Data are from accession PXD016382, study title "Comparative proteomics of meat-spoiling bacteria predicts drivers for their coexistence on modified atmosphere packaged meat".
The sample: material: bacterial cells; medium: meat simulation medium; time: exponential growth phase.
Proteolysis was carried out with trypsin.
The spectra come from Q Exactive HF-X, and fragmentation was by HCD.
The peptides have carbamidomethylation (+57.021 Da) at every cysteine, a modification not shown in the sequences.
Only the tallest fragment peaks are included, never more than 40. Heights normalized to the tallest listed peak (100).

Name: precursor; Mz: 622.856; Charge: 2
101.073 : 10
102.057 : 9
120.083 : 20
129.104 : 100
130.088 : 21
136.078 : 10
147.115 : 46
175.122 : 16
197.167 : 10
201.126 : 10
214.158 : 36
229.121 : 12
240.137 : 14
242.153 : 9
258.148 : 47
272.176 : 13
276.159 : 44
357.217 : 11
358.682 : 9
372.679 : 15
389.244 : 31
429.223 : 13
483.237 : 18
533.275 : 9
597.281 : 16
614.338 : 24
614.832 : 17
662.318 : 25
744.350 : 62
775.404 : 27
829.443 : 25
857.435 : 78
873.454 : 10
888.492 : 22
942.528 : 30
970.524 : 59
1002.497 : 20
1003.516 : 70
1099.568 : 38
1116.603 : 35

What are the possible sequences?
KLDLIEQTER
Chance of being right: 99%
Alternatives: none found

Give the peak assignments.
- y8, 1003.516
- y9-NH3, 1099.568
- y9, 1116.603
- y6, 775.404
- y5, 662.318
- precursor-NH3^2+, 614.338
- y7, 888.492
- y1, 175.122
- b3, 357.217
- imm Q, 101.073
- y4, 533.275
- imm E, 102.057

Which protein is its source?
DNA primase (dnaG, A0AAW9JQV8, Carnobacterium maltaromaticum), residues 483 to 492.

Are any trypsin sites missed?
The chain stayed uncut after K1, which makes 1.

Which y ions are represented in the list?
y1, y4, y5, y6, y7, y8 and y9.